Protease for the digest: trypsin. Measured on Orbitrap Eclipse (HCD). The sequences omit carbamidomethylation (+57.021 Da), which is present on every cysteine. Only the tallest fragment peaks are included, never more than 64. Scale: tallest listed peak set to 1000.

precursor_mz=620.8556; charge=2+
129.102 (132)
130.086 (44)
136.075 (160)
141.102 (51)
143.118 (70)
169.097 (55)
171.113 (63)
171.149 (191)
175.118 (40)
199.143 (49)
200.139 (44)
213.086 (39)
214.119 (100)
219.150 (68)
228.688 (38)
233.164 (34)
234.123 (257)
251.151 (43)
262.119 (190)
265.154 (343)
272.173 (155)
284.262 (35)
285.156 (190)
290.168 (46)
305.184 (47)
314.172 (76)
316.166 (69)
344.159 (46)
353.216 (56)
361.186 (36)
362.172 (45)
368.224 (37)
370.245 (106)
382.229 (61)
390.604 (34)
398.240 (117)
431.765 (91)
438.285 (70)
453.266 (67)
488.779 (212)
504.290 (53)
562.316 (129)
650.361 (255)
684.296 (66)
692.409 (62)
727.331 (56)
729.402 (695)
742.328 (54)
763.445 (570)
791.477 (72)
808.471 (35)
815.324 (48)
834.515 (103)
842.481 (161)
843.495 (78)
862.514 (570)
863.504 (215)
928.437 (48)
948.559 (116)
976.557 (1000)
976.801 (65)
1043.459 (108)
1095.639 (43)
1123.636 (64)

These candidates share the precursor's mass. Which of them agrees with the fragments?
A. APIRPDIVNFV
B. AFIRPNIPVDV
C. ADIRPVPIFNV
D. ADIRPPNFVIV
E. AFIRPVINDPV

Answer A: APIRPDIVNFV. b and y ions with a match: 11 for A, 2 for B, 4 for C, 3 for D and 2 for E.

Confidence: near certain
Peak annotations: 141.102 is a2, 169.097 is b2, 213.086 is int. PD, 214.119 is int. VN, 234.123 is int. NF-CO, 262.119 is int. NF, 265.154 is y2, 361.186 is y3-H2O, 362.172 is y3-NH3, 382.229 is b7++, 431.765 is b8++, 438.285 is b4, 488.779 is b9++, 562.316 is b10++, 650.361 is b6, 692.409 is int. PIRPDI, 763.445 is b7, 834.515 is a8, 862.514 is b8, 948.559 is a9, 976.557 is b9